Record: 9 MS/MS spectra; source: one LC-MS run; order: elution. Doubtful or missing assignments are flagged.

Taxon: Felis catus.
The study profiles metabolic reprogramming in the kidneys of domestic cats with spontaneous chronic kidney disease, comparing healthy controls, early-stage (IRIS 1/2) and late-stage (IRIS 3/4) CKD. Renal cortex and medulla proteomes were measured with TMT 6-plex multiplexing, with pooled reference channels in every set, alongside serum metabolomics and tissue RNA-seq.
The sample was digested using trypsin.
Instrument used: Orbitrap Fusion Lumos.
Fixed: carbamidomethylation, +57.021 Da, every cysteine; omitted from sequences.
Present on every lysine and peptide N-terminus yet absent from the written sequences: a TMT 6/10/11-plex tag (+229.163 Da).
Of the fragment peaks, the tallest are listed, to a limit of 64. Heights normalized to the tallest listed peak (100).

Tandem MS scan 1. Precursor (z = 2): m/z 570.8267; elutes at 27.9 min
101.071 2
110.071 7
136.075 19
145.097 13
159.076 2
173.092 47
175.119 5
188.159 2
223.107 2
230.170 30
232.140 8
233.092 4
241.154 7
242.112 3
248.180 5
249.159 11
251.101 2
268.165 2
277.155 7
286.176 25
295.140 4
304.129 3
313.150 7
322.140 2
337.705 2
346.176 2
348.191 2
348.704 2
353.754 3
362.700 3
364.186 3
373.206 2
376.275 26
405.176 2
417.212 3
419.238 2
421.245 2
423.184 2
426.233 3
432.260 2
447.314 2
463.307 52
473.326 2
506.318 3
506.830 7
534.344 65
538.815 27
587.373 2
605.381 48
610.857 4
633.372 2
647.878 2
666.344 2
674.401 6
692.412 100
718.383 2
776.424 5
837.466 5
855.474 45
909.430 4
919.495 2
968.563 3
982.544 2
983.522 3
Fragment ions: -
Peptide matches: no peptide assigned

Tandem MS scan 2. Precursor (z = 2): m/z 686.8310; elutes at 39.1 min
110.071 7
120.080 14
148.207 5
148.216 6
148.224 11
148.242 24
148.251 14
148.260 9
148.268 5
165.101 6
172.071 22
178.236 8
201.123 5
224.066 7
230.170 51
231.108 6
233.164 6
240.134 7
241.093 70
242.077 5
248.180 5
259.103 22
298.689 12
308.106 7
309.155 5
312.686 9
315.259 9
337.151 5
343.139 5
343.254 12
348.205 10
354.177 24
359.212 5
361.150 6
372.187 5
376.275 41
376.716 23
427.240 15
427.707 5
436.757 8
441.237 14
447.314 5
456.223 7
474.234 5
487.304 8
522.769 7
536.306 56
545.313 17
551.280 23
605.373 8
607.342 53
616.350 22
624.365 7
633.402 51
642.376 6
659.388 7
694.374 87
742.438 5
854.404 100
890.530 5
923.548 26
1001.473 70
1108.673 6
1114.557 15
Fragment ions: -
Peptide matches: not identified

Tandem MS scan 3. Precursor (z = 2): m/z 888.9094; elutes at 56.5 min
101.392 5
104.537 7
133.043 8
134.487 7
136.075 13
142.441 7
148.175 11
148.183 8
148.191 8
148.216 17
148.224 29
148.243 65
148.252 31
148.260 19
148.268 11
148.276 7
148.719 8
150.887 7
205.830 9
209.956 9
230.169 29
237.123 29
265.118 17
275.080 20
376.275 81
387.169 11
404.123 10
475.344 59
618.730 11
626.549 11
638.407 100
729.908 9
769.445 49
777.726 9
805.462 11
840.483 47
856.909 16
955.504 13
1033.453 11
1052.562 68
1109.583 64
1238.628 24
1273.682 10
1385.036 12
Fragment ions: -
Peptide matches: unidentified

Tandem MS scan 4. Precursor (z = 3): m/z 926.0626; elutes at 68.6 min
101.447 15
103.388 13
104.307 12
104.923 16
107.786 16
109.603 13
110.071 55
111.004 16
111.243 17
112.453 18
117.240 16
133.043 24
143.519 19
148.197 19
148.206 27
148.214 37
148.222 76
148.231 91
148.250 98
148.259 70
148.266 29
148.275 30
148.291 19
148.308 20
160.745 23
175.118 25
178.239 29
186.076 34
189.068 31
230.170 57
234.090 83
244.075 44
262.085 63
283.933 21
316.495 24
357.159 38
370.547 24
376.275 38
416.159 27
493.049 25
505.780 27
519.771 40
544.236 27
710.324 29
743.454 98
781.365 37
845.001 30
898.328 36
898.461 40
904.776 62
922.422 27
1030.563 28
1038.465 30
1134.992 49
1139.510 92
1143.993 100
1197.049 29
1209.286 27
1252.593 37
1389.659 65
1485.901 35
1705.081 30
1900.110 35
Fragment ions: -
Peptide matches: none found

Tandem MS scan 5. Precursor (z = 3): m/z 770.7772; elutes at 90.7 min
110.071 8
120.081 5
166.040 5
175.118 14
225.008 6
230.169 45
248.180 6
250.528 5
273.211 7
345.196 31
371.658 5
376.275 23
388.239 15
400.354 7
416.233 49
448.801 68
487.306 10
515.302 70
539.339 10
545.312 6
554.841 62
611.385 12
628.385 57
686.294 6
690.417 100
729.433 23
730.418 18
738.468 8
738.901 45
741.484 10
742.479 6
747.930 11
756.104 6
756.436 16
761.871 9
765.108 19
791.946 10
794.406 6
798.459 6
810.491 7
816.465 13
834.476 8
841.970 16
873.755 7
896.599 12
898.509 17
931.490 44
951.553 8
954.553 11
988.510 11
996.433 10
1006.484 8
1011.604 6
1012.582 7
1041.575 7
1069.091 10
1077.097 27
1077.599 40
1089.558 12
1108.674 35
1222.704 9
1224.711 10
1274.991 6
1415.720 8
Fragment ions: -
Peptide matches: no reliable match

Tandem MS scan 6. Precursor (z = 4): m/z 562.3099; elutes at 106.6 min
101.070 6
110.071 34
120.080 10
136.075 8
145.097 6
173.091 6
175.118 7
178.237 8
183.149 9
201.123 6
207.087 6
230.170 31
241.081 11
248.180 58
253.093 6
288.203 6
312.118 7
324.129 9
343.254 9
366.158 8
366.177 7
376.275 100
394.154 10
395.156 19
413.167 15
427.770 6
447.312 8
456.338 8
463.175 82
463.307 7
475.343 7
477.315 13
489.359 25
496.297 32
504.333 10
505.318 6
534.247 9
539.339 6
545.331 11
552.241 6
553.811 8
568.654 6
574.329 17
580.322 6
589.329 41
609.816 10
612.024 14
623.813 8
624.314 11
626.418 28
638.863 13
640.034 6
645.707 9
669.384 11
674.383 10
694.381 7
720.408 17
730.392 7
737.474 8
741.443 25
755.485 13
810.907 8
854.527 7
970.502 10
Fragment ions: -
Peptide matches: no confident match

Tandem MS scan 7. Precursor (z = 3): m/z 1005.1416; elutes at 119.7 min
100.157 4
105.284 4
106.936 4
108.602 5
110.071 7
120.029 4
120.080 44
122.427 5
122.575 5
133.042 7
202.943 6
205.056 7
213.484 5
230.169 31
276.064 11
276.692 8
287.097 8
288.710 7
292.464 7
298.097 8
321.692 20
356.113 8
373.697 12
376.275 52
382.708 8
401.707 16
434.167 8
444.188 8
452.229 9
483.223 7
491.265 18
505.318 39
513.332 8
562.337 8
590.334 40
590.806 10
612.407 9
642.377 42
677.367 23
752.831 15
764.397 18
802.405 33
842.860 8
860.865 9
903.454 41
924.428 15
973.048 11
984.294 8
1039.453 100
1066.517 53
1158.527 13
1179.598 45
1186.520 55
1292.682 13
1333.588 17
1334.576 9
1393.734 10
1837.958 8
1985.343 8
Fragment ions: -
Peptide matches: no reliable match

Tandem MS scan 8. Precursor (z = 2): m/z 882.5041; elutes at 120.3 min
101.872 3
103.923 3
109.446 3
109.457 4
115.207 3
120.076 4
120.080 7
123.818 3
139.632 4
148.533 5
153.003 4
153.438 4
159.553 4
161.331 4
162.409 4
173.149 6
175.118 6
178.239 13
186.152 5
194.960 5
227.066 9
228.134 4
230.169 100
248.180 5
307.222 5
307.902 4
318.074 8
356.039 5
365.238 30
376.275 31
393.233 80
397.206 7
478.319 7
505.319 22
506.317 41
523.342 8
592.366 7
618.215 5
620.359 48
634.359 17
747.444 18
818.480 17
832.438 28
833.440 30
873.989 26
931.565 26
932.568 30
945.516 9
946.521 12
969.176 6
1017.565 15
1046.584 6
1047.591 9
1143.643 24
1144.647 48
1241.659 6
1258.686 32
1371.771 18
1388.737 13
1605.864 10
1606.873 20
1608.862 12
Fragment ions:
ion	m/z
y1	376.275
y2	505.319
y3	634.359
y4	747.444
y5	818.480
b4	946.521
b5	1017.565
b8	1388.737
precursor-NH3++	873.989
cleaved tag	230.169
Peptide matches:
#1 EDKDAIEEK (0.75)

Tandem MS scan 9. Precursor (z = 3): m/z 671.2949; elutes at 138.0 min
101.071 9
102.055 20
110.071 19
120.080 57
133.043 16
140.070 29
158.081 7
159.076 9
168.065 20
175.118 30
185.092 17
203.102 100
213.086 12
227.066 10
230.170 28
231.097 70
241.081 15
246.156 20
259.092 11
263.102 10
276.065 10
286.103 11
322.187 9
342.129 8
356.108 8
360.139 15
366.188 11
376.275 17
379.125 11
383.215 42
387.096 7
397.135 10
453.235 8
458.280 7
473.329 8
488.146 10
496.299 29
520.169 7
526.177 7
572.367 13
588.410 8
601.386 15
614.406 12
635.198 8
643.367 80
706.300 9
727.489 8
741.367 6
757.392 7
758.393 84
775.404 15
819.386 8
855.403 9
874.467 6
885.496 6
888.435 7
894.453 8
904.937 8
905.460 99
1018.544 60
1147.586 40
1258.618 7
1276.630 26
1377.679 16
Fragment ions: -
Peptide matches: no confident match